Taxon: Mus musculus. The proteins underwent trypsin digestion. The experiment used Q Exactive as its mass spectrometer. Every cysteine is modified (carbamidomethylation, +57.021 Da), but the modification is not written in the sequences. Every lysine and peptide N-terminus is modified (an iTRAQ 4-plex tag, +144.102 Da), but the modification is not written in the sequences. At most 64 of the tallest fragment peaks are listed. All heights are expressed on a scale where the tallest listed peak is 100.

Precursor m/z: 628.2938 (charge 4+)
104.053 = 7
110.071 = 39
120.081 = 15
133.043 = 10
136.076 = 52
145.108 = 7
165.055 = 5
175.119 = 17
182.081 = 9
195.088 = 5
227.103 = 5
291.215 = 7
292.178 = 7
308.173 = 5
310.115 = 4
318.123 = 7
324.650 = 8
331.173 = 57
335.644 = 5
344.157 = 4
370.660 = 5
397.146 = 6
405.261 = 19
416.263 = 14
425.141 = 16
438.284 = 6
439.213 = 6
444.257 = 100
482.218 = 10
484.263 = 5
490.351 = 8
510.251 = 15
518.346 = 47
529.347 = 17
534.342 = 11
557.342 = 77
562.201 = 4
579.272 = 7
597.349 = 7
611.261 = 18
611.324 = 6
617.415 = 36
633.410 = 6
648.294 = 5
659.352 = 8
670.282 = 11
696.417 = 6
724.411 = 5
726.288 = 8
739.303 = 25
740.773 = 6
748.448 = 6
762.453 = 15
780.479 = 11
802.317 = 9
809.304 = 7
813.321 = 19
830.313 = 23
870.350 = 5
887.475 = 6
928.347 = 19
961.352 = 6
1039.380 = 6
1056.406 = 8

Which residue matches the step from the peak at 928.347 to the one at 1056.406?
Difference 128.059, in line with glutamine (Q) (residue mass 128.059).

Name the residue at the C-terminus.
Arginine, R.

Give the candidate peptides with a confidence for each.
FLLVYLHGDDHQDSDEFCR
Assignment confidence: high, 99%

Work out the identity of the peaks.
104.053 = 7 n/a
110.071 = 39 immonium H
120.081 = 15 immonium F
133.043 = 10 immonium C(cam)
136.076 = 52 immonium Y
145.108 = 7 whole tag
165.055 = 5 n/a
175.119 = 17 y1+
182.081 = 9 n/a
195.088 = 5 int. HG
227.103 = 5 n/a
291.215 = 7 n/a
292.178 = 7 b1+
308.173 = 5 int. LHG
310.115 = 4 int. HGD
318.123 = 7 y2-NH3+
324.650 = 8 n/a
331.173 = 57 n/a
335.644 = 5 n/a
344.157 = 4 n/a
370.660 = 5 n/a
397.146 = 6 n/a
405.261 = 19 b2+
416.263 = 14 n/a
425.141 = 16 int. HGDD
438.284 = 6 n/a
439.213 = 6 n/a
444.257 = 100 n/a
482.218 = 10 y3+
484.263 = 5 n/a
490.351 = 8 a3+
510.251 = 15 n/a
518.346 = 47 b3+
529.347 = 17 n/a
534.342 = 11 n/a
557.342 = 77 n/a
562.201 = 4 n/a
579.272 = 7 n/a
597.349 = 7 n/a
611.261 = 18 y4+
611.324 = 6 n/a
617.415 = 36 b4+
633.410 = 6 n/a
648.294 = 5 n/a
659.352 = 8 b10++
670.282 = 11 n/a
696.417 = 6 n/a
724.411 = 5 n/a
726.288 = 8 y5+
739.303 = 25 n/a
740.773 = 6 y12++
748.448 = 6 n/a
762.453 = 15 n/a
780.479 = 11 b5+
802.317 = 9 n/a
809.304 = 7 y13++
813.321 = 19 y6+
830.313 = 23 n/a
870.350 = 5 n/a
887.475 = 6 n/a
928.347 = 19 y7+
961.352 = 6 n/a
1039.380 = 6 y8-NH3+
1056.406 = 8 y8+

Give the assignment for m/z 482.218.
m/z 482.218 is y3+: the last 3 residues (FCR), charge 1+.